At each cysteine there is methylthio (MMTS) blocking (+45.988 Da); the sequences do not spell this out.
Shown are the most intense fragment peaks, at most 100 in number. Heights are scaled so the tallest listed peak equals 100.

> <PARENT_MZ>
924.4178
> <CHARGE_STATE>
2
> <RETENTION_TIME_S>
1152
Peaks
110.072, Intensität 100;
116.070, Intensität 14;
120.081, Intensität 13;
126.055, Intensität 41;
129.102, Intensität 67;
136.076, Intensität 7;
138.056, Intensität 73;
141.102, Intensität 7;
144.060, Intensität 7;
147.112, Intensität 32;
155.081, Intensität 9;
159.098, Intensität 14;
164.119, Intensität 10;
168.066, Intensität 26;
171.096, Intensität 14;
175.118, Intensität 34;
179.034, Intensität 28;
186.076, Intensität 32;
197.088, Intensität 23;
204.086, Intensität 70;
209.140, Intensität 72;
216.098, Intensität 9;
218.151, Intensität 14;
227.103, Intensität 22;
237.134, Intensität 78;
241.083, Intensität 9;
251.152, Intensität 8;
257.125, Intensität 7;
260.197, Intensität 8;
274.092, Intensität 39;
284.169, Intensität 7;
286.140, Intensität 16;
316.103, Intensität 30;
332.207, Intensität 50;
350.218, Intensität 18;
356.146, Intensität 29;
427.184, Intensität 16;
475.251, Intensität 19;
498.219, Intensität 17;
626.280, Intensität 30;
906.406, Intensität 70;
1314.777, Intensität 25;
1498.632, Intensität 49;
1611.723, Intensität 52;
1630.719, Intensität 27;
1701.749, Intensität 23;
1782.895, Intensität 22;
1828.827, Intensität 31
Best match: HVLTSAHCFTTEEQAK (confidence 90%)
Modified residues: only the fixed ones; Chemical formula: C78H122N22O26S2; Theoretical neutral mass: 1846.8342 Da; Precursor error: -7.1 ppm; Backbone bonds with an ion: 5 of 15; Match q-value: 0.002; Protein: C3/C5 convertase (CFB, A0AAD8FVW0); Precursor neutral mass: 1846.821 Da
Ions assigned:
- 110.072: immonium H
- 237.134: b2
- 209.140: a2
- 129.102: y1-H2O
- 1611.723: y14
- 332.207: b3-H2O
- 1498.632: y13
- 147.112: y1
- 1630.719: b14
- 1701.749: b15
- 475.251: y4
- 350.218: b3
- 218.151: y2
- 120.081: immonium F

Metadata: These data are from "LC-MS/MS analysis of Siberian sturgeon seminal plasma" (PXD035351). Sample origin: Acipenser baerii. The proteins were cleaved with trypsin. The instrument was Orbitrap Exploris 480.